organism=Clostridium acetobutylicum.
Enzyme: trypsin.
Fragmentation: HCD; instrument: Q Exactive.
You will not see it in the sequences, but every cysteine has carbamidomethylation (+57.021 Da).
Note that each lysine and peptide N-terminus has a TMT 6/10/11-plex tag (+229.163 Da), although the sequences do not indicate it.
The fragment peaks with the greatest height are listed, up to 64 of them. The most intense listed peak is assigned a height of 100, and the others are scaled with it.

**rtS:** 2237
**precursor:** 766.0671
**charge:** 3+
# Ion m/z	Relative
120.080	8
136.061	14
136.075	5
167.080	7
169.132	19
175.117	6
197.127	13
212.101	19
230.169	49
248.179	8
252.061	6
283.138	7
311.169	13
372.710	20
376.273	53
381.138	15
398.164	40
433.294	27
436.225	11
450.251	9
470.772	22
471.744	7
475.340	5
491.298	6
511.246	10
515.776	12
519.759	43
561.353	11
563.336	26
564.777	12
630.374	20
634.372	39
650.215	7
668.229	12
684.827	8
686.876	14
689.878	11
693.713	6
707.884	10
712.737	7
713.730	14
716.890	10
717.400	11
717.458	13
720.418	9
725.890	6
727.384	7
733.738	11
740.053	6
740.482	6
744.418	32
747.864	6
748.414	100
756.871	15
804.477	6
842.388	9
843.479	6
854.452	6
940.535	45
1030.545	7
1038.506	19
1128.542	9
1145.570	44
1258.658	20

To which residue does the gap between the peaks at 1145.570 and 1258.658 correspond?
The separation is 113.088, consistent with leucine or isoleucine (L/I) at residue mass 113.084.

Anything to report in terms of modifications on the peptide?
Yes; phosphorylation on S14.

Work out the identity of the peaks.
376.273 y1; 433.294 y2; 561.353 y3; 842.388 y5; 1038.506 y7; 519.759 y7(2+); 450.251 b2; 563.336 b3; 634.372 b4; 748.414 b5; 1030.545 b8; 1145.570 b9; 1258.658 b10; 630.374 y4-98; 744.418 y5-98; 372.710 y5-98(2+); 843.479 y6-98; 940.535 y7-98; 470.772 y7-98(2+); 511.246 y7-17(2+); 725.890 y12-98(2+); 1128.542 b9-17; 720.418 a5; 169.132 int. PV-28; 197.127 int. PV; 212.101 int. NP; 283.138 int. ANP; 311.169 int. PVN; 398.164 int. PNAD; 136.075 immonium Y; 230.169 whole tag

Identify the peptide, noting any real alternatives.
GYIANPNADLPVNS[Phospho]QGK
Conf.: 0.90

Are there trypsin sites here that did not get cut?
Zero.

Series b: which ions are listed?
b2, b3, b4, b5, b8, b9 and b10.

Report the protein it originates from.
33 kDa chaperonin (hslO, Q97GJ6), residues 89 to 105.